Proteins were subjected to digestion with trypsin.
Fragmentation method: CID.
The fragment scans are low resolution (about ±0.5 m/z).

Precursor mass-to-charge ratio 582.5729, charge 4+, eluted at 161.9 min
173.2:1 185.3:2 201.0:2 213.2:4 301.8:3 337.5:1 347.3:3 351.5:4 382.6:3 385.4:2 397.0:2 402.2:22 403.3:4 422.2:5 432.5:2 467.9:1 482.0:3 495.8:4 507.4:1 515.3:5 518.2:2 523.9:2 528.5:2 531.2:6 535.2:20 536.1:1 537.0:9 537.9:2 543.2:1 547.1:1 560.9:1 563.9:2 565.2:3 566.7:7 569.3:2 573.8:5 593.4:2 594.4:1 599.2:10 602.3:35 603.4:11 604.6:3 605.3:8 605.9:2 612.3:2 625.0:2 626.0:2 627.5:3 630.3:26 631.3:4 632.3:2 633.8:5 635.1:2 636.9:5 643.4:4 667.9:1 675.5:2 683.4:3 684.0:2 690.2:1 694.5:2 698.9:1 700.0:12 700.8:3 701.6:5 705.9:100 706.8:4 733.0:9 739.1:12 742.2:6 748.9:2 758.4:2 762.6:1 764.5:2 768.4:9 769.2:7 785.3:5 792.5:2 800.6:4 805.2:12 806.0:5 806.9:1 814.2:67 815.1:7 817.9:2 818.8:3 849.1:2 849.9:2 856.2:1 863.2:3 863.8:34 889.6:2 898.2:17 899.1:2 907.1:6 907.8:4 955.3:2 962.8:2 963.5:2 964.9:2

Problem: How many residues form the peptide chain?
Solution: 23 residues.

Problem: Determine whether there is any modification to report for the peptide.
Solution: No modifications to list.

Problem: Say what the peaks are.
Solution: 402.2 -> y4 | 515.3 -> y5 | 602.3 -> y6 | 758.4 -> y8 | 537.0 -> y11^2 | 633.8 -> y13^2 | 768.4 -> y16^2 | 705.9 -> y21^3 | 739.1 -> y22^3 | 213.2 -> b2 | 814.2 -> b16^2 | 863.8 -> b17^2 | 907.1 -> b18^2 | 963.5 -> b19^2 | 898.2 -> b18-H2O^2 | 700.0 -> y21-H2O^3 or y21-NH3^3 | 733.0 -> y15^2 or b14-H2O^2 | 403.3 -> y4 isotope | 603.4 -> y6 isotope

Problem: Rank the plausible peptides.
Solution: LVDEHVVAVVGHLNSGVSIPASK
Match confidence: confident

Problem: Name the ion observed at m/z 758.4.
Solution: The peak at m/z 758.4 is y8: the last 8 residues (GVSIPASK), charge 1+.

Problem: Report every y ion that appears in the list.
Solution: y4, y5, y6, y8, y11, y13, y16, y21 and y22.

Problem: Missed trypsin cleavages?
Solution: Missed cleavages: none.